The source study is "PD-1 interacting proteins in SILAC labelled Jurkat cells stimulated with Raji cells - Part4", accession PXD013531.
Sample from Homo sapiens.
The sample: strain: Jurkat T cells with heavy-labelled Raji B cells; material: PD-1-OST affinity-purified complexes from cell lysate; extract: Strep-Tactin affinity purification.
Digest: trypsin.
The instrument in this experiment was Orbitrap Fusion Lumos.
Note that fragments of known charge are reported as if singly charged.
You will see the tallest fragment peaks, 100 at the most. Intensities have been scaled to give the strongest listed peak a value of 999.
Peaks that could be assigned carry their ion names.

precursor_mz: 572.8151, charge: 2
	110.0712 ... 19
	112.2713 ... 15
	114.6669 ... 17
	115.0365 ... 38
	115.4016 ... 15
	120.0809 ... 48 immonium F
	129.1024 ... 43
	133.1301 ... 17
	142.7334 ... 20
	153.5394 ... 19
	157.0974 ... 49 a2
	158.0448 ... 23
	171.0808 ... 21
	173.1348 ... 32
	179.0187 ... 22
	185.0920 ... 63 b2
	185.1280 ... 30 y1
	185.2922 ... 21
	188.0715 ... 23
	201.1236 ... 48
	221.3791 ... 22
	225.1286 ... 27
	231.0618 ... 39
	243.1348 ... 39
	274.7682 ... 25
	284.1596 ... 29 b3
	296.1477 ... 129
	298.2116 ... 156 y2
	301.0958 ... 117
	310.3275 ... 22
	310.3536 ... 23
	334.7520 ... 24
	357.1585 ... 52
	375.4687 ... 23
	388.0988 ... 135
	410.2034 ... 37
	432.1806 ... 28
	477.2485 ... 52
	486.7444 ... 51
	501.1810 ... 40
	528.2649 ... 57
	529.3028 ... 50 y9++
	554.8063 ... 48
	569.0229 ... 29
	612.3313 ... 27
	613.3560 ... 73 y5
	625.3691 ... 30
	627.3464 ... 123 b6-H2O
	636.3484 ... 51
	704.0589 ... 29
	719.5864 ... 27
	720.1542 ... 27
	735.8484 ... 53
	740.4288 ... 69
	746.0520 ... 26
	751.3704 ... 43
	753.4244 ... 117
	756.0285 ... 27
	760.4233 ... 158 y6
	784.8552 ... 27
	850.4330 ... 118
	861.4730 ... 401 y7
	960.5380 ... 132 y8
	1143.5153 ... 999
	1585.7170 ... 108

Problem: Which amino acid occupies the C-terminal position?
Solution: Arginine [R].

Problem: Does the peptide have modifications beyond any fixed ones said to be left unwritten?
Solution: Yes, namely a heavy SILAC label on R10.

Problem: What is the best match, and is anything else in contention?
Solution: SPVTFLSDLR[+10.0083]
Match confidence: 0.99

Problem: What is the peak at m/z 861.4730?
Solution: The signal at m/z 861.4730 is annotated y7: the last 7 residues (TFLSDLR), charge 1+.

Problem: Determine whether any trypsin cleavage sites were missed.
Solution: No, none.